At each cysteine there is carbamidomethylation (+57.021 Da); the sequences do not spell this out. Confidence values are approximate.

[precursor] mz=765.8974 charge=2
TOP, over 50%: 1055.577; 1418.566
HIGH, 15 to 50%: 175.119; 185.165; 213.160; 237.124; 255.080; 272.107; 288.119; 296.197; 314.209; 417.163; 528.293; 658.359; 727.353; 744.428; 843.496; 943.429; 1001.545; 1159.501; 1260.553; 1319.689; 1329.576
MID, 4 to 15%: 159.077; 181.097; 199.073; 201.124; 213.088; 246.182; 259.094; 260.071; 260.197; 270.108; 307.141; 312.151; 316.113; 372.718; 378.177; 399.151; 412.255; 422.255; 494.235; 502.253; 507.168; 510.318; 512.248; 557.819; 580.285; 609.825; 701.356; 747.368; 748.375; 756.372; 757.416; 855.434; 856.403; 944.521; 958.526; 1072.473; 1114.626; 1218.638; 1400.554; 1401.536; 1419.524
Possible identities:
* TGEEIGGTKPEWVK - confident
Mods: none; Elemental formula: C68H107N17O23; Monoisotopic mass: 1529.7726 Da; Precursor error: +5.0 ppm; Cleavages seen: 7 of 13; Order taken from the database: T1-G2, G7-K9, P10-W12, V13-K14
Matched peaks:
- 1001.545: y9
- 417.163: b4
- 288.119: b3
- 658.359: y5
- 159.077: b2
- 1114.626: y10
- 944.521: y8
- 856.403: b9-NH3
- 399.151: b4-H2O
- 246.182: y2
- 557.819: y10(2+)
- 270.108: b3-H2O

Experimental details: Sample organism: Bombyx mori. The sample: material: whole animal; time: pupa, day 3 post-pupation; stage: pupa. Proteins were subjected to digestion with trypsin. Tandem mass spectra were obtained on Orbitrap Exploris 480 by means of HCD fragmentation.